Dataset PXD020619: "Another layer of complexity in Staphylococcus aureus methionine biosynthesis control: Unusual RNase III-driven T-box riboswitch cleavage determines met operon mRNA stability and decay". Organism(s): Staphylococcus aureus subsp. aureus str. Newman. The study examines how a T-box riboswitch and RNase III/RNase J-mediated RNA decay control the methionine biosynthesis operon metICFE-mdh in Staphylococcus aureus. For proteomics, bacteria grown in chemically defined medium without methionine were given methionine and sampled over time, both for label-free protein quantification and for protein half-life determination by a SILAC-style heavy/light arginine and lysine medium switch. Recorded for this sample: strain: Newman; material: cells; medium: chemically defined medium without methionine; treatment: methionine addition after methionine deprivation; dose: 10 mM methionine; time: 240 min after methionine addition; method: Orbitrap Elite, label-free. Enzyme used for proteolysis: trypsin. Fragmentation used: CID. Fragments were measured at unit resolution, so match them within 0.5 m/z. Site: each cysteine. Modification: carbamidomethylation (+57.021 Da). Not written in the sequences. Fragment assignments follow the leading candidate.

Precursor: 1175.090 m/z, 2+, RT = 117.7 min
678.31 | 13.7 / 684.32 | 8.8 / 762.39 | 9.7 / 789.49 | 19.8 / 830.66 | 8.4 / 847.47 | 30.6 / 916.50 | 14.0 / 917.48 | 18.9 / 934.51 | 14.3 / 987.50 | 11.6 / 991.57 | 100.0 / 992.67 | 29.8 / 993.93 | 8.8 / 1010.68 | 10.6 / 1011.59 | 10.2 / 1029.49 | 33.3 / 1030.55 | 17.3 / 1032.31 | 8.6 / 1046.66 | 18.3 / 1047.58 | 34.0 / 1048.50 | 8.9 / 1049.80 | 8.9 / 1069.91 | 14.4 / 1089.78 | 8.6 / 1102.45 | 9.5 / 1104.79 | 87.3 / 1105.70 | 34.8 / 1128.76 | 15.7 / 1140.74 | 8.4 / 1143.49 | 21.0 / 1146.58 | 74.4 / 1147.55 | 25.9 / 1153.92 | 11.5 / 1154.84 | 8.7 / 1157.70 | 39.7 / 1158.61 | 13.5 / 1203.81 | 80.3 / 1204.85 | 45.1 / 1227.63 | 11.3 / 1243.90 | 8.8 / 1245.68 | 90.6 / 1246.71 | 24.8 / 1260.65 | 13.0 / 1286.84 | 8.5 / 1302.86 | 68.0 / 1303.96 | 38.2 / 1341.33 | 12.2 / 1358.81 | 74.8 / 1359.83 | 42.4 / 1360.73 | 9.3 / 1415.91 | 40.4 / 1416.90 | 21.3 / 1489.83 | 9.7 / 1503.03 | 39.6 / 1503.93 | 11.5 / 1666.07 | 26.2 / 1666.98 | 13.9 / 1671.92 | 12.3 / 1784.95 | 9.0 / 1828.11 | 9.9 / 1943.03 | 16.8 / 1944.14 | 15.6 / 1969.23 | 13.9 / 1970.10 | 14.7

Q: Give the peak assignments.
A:
684.32 → b6
789.49 → y7-NH3
847.47 → b7
916.50 → b8-H2O
917.48 → b8-NH3
934.51 → b8
991.57 → y9
992.67 → y9 13C
1029.49 → b9-H2O
1047.58 → b9
1048.50 → b9 13C
1104.79 → y10
1105.70 → y10 13C
1146.58 → b10
1147.55 → b10 13C
1203.81 → y11
1204.85 → y11 13C
1227.63 → b11-H2O
1245.68 → b11
1246.71 → b11 13C
1302.86 → y12
1303.96 → y12 13C
1358.81 → b12
1359.83 → b12 13C
1415.91 → y13
1416.90 → y13 13C
1503.03 → y14
1503.93 → y14 13C
1666.07 → y15
1666.98 → y15 13C
1671.92 → b15
1828.11 → b17
1943.03 → b18
1944.14 → b18 13C
1969.23 → y18
1970.10 → y18 13C

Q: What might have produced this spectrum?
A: HQDSSEYSIVVLGQQGVDFLK
Match probability: 99%

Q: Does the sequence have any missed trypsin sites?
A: None.

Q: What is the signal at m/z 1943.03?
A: Ion b18 is the peak at m/z 1943.03: the first 18 residues (HQDSSEYSIVVLGQQGVD), charge 1+.

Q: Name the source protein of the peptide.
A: ATP synthase gamma chain (atpG, A6QIU8), residues 107 to 127.

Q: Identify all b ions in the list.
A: b6, b7, b8, b9, b10, b11, b12, b15, b17 and b18.